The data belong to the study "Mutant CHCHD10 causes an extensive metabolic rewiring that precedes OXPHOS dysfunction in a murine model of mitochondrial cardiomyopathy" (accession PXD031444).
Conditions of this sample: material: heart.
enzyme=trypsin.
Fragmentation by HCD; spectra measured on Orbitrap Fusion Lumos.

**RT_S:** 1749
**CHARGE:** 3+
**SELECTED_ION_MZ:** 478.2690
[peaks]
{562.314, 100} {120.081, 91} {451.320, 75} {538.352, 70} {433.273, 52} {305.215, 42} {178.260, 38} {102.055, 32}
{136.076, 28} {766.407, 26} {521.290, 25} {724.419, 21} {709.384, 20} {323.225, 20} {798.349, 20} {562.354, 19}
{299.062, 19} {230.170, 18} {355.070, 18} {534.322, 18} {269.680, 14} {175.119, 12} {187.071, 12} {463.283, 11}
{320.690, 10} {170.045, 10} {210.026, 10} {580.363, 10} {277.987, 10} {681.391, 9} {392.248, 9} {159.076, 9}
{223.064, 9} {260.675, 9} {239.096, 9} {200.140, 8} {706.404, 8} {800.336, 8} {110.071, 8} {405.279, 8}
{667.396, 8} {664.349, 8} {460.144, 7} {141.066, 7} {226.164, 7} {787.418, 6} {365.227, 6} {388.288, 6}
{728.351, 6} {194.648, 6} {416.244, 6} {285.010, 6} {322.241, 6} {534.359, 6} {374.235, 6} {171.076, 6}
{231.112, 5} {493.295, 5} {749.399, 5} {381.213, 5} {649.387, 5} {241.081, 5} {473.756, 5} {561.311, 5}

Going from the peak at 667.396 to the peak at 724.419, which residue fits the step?
The step is 57.023; glycine (G) has residue mass 57.021 and matches it.

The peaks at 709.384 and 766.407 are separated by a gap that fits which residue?
The gap comes to 57.023. The residue that fits is glycine (G), residue mass 57.021.

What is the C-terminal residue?
Lysine [K].

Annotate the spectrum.
451.320 y1 +K[+304.2071]
226.164 y1++
538.352 y2 +S
269.680 y2++
667.396 y3 +E
724.419 y4 +G
433.273 b1 +[+304.2071]-Q
562.314 b2 +E
709.384 b3 +F
766.407 b4 +G
260.675 y2-H2O++
649.387 y3-H2O
706.404 y4-H2O
405.279 a1
534.322 a2
681.391 a3
159.076 int. GE-CO
187.071 int. GE
102.055 imm(E)
120.081 imm(F)
305.215 whole tag

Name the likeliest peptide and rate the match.
[+304.2071]-QEFGESK[+304.2071] [high]

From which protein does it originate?
Methylmalonyl-CoA mutase, mitochondrial (Mmut, P16332), residues 587 to 593.

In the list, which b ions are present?
b1, b2, b3 and b4.

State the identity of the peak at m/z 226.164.
The ion y1++ accounts for m/z 226.164: the last residue (K), charge 2+.